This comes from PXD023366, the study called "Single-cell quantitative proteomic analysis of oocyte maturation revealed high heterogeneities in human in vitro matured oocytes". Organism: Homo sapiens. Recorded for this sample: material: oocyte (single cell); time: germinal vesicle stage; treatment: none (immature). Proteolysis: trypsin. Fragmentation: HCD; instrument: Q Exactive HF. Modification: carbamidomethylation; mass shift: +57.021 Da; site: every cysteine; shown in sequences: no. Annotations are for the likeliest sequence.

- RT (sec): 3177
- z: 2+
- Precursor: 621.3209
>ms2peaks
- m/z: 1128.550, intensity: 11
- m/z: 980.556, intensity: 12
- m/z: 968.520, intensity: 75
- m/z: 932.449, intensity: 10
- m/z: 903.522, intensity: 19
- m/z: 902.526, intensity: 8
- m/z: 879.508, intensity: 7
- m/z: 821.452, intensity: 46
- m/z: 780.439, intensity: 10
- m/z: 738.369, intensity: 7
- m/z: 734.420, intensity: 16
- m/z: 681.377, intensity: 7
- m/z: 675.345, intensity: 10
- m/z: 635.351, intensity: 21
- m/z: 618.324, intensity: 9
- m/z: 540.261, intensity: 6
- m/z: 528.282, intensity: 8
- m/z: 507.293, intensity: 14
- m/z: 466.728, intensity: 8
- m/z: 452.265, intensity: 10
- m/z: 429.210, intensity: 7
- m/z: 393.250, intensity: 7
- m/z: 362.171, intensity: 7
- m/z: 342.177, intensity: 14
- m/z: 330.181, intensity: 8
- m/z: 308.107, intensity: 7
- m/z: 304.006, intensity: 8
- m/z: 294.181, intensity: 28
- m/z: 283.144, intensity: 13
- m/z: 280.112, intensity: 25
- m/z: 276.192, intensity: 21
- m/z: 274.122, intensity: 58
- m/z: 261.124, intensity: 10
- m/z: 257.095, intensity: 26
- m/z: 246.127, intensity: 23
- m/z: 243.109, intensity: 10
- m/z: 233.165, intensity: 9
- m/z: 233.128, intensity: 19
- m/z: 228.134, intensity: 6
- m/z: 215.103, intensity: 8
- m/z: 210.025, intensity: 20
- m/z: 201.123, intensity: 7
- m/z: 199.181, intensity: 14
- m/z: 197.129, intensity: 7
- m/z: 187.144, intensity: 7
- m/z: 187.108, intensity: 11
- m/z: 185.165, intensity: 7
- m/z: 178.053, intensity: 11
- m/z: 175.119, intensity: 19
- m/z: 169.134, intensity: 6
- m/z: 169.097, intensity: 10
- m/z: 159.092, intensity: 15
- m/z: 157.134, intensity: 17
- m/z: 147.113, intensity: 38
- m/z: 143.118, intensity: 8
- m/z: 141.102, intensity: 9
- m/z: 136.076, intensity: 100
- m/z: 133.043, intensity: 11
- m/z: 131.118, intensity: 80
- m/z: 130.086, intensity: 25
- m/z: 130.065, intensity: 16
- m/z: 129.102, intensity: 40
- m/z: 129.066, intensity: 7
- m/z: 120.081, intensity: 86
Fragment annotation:
* 147.113 = y1
* 294.181 = y2
* 393.250 = y3
* 507.293 = y4
* 635.351 = y5
* 734.420 = y6
* 821.452 = y7
* 968.520 = y8
* 1128.550 = y9
* 274.122 = b2
* 129.102 = y1-H2O
* 130.086 = y1-NH3
* 618.324 = y5-NH3
* 246.127 = a2
* 342.177 = internal-VQN
* 429.210 = internal-SVQN
* 120.081 = F immonium
* 133.043 = C(cam) immonium
Leading candidate: LCFSVQNVFK
Match confidence: very strong
Mods: only the fixed ones
Theoretical neutral mass: 1240.6274 Da
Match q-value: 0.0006
Protein's organism: Homo sapiens